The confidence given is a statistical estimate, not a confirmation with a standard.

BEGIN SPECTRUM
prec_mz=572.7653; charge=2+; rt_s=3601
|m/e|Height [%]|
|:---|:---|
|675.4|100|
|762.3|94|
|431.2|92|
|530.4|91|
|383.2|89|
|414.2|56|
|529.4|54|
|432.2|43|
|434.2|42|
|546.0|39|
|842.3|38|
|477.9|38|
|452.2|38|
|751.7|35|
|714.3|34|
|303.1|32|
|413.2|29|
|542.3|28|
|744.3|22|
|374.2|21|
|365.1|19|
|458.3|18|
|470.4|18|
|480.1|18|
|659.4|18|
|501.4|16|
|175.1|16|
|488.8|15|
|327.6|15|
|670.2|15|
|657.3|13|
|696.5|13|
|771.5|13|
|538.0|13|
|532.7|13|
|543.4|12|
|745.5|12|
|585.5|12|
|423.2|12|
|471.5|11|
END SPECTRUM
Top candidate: (pyro)-QGLTSDEGAQR [99%]
Modifications: cyclisation to pyroglutamate on the N-terminus; Formula: C45H73N15O20; Precursor error: +0.4 ppm; Cleavages seen: 7 of 10; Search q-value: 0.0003; Observed mass: 1143.516 Da; Residues whose order the peaks leave open: Q1-G2, L3-T4, D6-E7
Labelled peaks:
- 675.4: y(6)
- 762.3: y(7)
- 431.2: y(4)
- 383.2: b(4)
- 842.3: b(9)
- 452.2: b(5)-H2O
- 714.3: b(7)
- 303.1: y(2)
- 413.2: y(4)-H2O
- 542.3: y(5)-H2O
- 744.3: y(7)-H2O
- 374.2: y(3)
- 365.1: b(4)-H2O
- 175.1: y(1)
- 488.8: y(9)++
- 657.3: y(6)-H2O
- 543.4: y(5)-H2O isotope
- 745.5: y(7)-H2O isotope

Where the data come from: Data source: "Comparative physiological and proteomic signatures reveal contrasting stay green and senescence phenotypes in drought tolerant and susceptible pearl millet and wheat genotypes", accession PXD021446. Organisms in this study: Triticum aestivum and [Pennisetum] glaucum subsp. monodii. Recorded for this sample: extract: total protein, SDS-PAGE pre-fractionated, in-gel tryptic digest. Enzymatic digestion was performed using trypsin. MS instrument: LTQ Orbitrap Elite | fragmentation: CID. MS2 resolution: low (0.5 m/z tolerance).